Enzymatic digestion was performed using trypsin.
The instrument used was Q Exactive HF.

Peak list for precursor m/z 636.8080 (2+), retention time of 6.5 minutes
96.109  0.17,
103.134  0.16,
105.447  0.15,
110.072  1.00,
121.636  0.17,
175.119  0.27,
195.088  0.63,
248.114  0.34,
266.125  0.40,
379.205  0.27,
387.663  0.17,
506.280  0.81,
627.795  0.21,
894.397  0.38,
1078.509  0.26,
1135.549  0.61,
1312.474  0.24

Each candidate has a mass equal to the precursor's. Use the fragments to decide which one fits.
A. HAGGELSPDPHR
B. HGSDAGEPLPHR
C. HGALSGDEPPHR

C, namely HGALSGDEPPHR.

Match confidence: 0.99
Fragment annotation: imm H at 110.072; y1 at 175.119; b2 at 195.088; b3-H2O at 248.114; b3 at 266.125; b4 at 379.205; y4 at 506.280; prec-H2O^2 at 627.795; y8 at 894.397; y10 at 1078.509; y11 at 1135.549